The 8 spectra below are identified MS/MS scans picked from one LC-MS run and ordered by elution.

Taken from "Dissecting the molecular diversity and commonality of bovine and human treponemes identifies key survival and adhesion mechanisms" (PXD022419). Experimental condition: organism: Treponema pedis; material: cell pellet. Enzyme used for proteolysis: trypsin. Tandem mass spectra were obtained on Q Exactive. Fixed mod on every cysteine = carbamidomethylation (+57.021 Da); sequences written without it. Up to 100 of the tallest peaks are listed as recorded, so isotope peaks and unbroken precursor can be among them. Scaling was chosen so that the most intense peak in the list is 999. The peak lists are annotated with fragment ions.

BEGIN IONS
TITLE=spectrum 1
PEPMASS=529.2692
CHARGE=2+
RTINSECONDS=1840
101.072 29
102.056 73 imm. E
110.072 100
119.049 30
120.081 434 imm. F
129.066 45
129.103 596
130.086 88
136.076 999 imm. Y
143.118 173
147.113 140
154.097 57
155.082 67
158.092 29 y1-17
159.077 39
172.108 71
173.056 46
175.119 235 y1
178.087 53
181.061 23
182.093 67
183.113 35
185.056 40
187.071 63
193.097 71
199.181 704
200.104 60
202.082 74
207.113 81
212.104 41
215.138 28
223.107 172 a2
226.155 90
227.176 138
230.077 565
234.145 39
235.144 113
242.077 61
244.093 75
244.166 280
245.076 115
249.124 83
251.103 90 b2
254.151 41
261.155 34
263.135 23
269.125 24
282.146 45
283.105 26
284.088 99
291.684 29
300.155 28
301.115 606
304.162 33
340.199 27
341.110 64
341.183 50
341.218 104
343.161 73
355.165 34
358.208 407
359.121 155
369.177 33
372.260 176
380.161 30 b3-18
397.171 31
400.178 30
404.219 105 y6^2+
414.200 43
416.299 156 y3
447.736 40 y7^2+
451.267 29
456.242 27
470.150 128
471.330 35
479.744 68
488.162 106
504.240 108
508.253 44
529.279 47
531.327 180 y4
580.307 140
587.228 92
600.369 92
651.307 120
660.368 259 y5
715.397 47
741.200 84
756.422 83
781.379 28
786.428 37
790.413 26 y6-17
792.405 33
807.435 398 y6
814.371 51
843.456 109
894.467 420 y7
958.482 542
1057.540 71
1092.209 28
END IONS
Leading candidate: YSFEDIKR
Confidence in the match: high
PTMs: none
Precursor neutral mass: 1056.524 Da
Stretches of unproven order: I6-K7
Apparently also in the isolation window: LINDAVNGADEVKPK/3 at m/z 528.29, with 147.113 [y1], 227.176 [b2], 244.166 [y2], 341.218 [b3], 372.260 [y3], 456.242 [b4], 471.330 [y4], 600.369 [y5], 715.397 [y6], 843.456 [y8]

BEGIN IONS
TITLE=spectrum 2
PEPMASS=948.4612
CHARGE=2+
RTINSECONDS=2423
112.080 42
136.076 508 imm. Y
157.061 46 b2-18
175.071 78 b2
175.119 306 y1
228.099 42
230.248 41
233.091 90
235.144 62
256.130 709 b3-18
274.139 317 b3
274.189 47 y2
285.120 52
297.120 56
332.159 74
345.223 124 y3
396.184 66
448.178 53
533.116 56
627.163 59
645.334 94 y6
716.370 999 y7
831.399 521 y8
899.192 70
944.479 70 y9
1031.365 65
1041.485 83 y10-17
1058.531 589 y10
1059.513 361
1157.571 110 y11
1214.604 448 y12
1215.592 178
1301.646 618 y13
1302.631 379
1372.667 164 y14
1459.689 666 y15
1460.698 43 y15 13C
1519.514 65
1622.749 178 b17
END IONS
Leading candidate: SSVYSASGVNIDAGNEAVR
Confidence in the match: high
PTMs: none
Precursor neutral mass: 1894.908 Da
Stretches of unproven order: G14-E16

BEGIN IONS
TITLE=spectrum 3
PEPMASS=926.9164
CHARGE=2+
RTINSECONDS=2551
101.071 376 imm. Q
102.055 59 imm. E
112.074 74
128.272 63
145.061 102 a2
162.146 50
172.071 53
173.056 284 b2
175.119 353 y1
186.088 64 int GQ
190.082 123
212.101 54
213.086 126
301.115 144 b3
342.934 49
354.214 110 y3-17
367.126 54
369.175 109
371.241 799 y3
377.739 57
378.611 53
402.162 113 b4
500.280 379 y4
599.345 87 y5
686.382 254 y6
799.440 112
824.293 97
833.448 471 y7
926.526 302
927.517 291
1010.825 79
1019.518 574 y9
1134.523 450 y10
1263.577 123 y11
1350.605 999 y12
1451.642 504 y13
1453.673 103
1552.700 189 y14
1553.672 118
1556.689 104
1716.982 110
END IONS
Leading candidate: DGQTTSEDGEFSVEPVR
Confidence in the match: high
PTMs: none
Precursor neutral mass: 1851.818 Da
Stretches of unproven order: D1-G2, G9-E10, P15-V16

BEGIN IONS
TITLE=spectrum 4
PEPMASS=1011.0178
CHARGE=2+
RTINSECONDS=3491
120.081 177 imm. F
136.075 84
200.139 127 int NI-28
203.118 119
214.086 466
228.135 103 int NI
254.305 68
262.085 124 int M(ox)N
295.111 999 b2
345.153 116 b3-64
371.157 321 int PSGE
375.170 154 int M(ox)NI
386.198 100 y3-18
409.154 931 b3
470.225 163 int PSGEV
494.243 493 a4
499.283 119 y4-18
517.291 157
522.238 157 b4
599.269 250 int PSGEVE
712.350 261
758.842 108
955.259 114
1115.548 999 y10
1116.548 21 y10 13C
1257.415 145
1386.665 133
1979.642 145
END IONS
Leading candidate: FM(ox)NIISALPSGEVELEQK
Confidence in the match: fairly high
PTMs: oxidation on M2
Precursor neutral mass: 2020.021 Da
Stretches of unproven order: F1-M2, I5-L8, P9-K18

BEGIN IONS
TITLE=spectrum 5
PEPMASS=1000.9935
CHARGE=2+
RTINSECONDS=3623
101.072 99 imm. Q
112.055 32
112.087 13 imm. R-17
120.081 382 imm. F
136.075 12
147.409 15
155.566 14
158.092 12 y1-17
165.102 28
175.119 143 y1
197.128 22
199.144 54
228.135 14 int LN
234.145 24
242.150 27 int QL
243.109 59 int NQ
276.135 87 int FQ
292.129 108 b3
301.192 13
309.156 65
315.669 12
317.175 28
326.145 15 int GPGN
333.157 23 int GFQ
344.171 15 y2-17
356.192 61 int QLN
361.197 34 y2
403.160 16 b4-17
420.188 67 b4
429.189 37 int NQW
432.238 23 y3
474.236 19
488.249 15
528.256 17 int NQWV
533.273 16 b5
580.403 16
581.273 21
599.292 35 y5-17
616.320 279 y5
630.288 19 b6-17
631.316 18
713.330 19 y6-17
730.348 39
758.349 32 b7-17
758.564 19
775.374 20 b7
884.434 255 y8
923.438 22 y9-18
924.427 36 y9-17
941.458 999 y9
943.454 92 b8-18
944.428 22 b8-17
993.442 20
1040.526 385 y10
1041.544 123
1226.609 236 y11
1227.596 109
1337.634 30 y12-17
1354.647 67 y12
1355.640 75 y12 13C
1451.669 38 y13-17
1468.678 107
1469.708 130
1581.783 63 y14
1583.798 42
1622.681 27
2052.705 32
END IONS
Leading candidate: SGFQLNQWVGPGNPSAWR
Confidence in the match: high
PTMs: none
Precursor neutral mass: 1999.972 Da
Stretches of unproven order: S1-F3, P11-N13, P14-S15

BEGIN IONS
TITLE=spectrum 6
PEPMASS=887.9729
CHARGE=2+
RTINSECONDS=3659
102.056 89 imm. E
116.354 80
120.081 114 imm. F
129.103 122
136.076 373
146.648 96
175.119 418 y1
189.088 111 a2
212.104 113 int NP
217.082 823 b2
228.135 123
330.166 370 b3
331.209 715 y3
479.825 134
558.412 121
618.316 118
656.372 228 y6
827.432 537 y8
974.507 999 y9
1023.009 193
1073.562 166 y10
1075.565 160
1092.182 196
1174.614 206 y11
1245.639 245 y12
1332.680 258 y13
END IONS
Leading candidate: SEILSATVFGNPIDGVR
Confidence in the match: high
PTMs: none
Precursor neutral mass: 1773.931 Da
Stretches of unproven order: S1-E2, G10-N11, P12-D14, G15-V16

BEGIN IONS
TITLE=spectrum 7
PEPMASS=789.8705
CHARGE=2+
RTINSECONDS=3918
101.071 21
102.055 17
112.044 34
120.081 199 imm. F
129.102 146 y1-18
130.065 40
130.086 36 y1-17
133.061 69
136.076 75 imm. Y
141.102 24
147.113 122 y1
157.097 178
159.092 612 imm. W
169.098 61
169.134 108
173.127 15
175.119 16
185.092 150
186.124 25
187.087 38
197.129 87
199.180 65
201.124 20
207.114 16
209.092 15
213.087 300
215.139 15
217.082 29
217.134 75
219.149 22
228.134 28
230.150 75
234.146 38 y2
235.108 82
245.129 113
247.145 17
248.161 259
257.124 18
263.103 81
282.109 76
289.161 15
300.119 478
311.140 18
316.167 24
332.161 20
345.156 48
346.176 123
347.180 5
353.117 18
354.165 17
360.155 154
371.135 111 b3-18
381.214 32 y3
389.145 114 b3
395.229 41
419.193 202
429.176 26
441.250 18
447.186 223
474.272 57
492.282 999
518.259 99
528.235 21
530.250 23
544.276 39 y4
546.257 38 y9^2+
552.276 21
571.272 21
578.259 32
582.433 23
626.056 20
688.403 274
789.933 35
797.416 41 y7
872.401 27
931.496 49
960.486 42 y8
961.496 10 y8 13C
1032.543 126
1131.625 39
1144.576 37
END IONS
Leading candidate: DSWVMYGPVYFSK
Confidence in the match: high
PTMs: none
Precursor neutral mass: 1577.726 Da
Stretches of unproven order: D1-W3, G7-V9
Apparently also in the isolation window: SPDFVTGWPVPFTK/2 at m/z 789.40, with 185.092 [b2], 248.161 [y2], 300.119 [b3], 395.229 [y3], 447.186 [b4], 492.282 [y4], 688.403 [y6], 1131.625 [y10]

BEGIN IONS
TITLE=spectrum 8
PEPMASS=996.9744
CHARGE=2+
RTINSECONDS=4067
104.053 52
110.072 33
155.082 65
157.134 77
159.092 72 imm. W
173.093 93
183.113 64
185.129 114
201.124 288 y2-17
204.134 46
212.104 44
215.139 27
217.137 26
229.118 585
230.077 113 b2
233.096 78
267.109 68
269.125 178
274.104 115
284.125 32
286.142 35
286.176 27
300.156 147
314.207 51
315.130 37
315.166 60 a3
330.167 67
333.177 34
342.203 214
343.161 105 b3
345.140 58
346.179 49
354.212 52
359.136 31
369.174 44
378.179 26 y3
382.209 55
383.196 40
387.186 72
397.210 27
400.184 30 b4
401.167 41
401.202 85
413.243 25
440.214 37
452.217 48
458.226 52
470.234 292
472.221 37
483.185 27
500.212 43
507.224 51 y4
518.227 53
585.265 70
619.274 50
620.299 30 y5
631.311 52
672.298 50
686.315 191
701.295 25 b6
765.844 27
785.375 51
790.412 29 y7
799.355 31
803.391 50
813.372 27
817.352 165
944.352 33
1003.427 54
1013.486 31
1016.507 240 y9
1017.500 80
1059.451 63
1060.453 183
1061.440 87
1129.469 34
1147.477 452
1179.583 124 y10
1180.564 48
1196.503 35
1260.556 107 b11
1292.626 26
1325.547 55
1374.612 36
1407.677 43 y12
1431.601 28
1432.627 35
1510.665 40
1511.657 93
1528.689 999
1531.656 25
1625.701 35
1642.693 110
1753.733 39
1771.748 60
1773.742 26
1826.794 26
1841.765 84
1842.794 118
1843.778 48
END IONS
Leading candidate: NDLGWDIYPEGLIECAK
Confidence in the match: high
PTMs: only the fixed ones
Precursor neutral mass: 1991.934 Da
Stretches of unproven order: N1-D2, P9-E10, C15-K17
Apparently also in the isolation window: IDIATGDLTMIAENPGNISGWMTDHEGK/3 at m/z 996.14, with 204.134 [y2], 229.118 [b2], 333.177 [y3], 342.203 [b3], 413.243 [b4], 470.234 [y4], 585.265 [y5], 686.315 [y6], 817.352 [y7], 1003.427 [y8], 1060.453 [y9], 1147.477 [y10], 1374.612 [y12], 1528.689 [y14]